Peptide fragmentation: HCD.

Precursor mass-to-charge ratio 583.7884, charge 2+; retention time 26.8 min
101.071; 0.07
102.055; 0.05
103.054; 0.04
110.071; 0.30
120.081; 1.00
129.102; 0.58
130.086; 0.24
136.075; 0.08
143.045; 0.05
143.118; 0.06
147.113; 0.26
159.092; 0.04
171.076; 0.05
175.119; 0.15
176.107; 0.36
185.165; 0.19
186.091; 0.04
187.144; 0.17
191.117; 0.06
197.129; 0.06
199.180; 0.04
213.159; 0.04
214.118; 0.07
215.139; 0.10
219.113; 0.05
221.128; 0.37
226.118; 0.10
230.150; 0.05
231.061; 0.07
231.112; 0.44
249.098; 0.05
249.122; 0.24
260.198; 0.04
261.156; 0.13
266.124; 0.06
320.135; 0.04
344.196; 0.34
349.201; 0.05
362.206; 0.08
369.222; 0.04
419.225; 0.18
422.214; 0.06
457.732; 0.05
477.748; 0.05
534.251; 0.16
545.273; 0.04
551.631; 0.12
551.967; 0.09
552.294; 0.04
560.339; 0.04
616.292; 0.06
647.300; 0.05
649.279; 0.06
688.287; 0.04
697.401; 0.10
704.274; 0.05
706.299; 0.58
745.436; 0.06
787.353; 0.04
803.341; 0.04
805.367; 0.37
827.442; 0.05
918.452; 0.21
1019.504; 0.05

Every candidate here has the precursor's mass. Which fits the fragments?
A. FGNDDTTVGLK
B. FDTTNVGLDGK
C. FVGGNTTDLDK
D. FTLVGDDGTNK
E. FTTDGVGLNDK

Answer: D, FTLVGDDGTNK. Count the b and y ions that match: 3 for A, 2 for B, 2 for C, 11 for D and 4 for E.

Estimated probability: 0.99
Fragment matches:
147.113	y1
261.156	y2
419.225	y4
534.251	y5
649.279	y6
706.299	y7
918.452	y9
1019.504	y10
249.122	b2
362.206	b3
805.367	b8
129.102	y1-H2O
130.086	y1-NH3
688.287	y7-H2O
231.112	b2-H2O
344.196	b3-H2O
787.353	b8-H2O
221.128	a2
185.165	int(LV-CO)
187.144	int(TL-CO)
197.129	int(TL-H2O)
213.159	int(LV)
215.139	int(TL)
231.061	int(DD)
120.081	F immonium